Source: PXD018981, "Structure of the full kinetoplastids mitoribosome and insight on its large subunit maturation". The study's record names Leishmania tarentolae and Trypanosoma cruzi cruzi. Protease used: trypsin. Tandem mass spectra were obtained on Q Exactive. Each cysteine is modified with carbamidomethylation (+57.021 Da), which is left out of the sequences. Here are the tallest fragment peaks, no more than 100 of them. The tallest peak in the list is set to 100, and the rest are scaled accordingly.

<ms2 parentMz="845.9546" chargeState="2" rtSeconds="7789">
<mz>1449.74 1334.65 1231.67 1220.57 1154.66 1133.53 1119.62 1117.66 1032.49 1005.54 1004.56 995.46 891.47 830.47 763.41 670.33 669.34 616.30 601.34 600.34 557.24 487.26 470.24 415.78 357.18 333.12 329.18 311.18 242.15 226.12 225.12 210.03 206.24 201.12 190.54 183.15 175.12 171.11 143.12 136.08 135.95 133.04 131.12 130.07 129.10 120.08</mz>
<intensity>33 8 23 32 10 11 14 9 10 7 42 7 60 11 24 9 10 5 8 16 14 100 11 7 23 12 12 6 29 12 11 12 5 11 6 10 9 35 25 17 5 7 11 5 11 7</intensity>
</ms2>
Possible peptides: {"LQSMNLIQYIPQSR": "99%"}
Mods: none; Formula: C74H123N21O22S; Error: +4.4 ppm; Cleavages seen: 9 of 13; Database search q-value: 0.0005; Measured neutral mass: 1689.895 Da
Ion assignments: Imm-Y 136.08, y1 175.12, b2-NH3 225.12, internal PQ 226.12, b2 242.15, b3-H2O 311.18, b3 329.18, internal SMN 333.12, y4-NH3 470.24, y4 487.26, b5-NH3 557.24, y5 600.34, b6-H2O 669.34, b6-NH3 670.33, y6 763.41, y7 891.47, y8 1004.56, y10 1231.67, y12 1449.74